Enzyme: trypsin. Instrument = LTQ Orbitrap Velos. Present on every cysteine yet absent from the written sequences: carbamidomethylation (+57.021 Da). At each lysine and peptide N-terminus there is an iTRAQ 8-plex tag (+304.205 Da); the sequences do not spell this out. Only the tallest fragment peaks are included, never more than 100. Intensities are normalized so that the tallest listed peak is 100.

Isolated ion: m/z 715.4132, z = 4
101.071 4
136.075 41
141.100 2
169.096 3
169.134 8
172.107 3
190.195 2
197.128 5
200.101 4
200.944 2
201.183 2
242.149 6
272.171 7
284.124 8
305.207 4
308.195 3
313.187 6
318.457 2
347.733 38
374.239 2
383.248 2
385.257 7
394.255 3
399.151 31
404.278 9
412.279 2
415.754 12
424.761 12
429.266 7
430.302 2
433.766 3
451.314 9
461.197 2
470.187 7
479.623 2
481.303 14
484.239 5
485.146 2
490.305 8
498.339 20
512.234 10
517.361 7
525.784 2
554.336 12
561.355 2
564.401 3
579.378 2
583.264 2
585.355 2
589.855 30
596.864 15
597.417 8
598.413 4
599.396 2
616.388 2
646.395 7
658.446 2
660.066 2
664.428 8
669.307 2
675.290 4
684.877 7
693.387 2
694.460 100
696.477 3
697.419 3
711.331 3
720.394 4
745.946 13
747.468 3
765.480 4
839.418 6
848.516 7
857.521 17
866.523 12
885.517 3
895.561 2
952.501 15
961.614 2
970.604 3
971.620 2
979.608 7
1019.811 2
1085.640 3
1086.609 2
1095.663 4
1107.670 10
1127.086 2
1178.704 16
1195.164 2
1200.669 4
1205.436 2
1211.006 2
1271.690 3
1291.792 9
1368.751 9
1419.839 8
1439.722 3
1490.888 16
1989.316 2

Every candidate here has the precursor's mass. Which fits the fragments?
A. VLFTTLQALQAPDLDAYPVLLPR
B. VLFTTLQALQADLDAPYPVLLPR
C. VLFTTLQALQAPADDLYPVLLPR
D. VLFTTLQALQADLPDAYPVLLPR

C fits best.

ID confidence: 99%
Matched peaks:
| m/z | ion |
|---|---|
| 101.071 | Imm-Q |
| 136.075 | Imm-Y |
| 141.100 | int(AP-CO) |
| 169.096 | int(AP) |
| 169.134 | int(PV-CO) |
| 172.107 | int(QA-CO) |
| 197.128 | int(PV) |
| 200.101 | int(QA) |
| 242.149 | int(LQ) |
| 272.171 | y2+ |
| 284.124 | int(PAD) |
| 313.187 | int(LQA) |
| 347.733 | y6++ |
| 385.257 | y3+ |
| 399.151 | int(PADD) |
| 404.278 | b1+ |
| 429.266 | y7++ |
| 498.339 | y4+ |
| 512.234 | int(PADDL) |
| 517.361 | b2+ |
| 597.417 | y5+ |
| 664.428 | b3+ |
| 684.877 | y12++ |
| 694.460 | y6+ |
| 720.394 | y13++ |
| 747.468 | b4-H2O+ |
| 765.480 | b4+ |
| 848.516 | b5-H2O+ |
| 857.521 | y7+ |
| 866.523 | b5+ |
| 961.614 | b6-H2O+ |
| 970.604 | y8+ |
| 979.608 | b6+ |
| 1085.640 | y9+ |
| 1107.670 | b7+ |
| 1178.704 | b8+ |
| 1200.669 | y10+ |
| 1271.690 | y11+ |
| 1291.792 | b9+ |
| 1368.751 | y12+ |
| 1419.839 | b10+ |
| 1490.888 | b11+ |